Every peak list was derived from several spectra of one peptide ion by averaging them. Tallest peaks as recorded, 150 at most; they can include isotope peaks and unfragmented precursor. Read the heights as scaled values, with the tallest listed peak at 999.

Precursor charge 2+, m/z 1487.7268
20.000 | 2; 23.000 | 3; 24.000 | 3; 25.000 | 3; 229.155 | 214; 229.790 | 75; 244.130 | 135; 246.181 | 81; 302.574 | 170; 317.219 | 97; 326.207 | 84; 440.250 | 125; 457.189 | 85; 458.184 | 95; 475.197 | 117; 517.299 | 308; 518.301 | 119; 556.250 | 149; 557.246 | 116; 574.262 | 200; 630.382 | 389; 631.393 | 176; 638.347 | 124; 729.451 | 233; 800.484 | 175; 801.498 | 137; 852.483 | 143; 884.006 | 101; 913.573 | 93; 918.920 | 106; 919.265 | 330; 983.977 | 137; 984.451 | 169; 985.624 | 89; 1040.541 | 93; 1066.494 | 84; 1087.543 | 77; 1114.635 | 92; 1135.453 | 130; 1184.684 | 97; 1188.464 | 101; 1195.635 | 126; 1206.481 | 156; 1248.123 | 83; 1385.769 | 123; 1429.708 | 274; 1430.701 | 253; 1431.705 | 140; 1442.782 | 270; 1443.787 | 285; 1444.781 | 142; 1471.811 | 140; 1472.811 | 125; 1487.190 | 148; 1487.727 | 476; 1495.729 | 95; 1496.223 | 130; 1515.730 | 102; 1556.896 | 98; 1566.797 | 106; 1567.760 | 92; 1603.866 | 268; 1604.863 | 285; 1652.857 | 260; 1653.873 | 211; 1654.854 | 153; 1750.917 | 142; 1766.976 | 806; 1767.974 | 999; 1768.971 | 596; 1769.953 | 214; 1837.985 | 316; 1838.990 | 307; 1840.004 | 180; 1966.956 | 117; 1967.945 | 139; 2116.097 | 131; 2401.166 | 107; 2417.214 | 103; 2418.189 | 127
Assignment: MNTAVGDEGGY(ac)APNLGSNAEALAVIAEAVK 75%; MNTAGVDEGGY(ac)APNLGSNAEALAVIAEAVK 15%
The peaks leave doubt about the order of one residue pair.
What each peak is (top candidate): 229.155 -> y2-NH3 | 246.181 -> y2 | 317.219 -> y3 | 517.299 -> y5 | 518.301 -> y5+i | 556.250 -> b6-H2O | 557.246 -> b6-NH3 | 574.262 -> b6 | 630.382 -> y6 | 631.393 -> y6+i | 729.451 -> y7 | 800.484 -> y8 | 801.498 -> y8+i | 884.006 -> y18^2 | 913.573 -> y9 | 1184.684 -> y12 | 1385.769 -> y14 | 1442.782 -> y15 | 1443.787 -> y15+i | 1444.781 -> y15+2i | 1487.727 -> prec^2 | 1652.857 -> y17-NH3 | 1653.873 -> y17-NH3+i | 1654.854 -> y17-NH3+2i | 1766.976 -> y18 | 1767.974 -> y18+i | 1768.971 -> y18+2i | 1769.953 -> y18+3i | 1837.985 -> y19 | 1838.990 -> y19+i | 1840.004 -> y19+2i | 2401.166 -> y24

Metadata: Derived from Escherichia coli. Precursor fragmentation: HCD.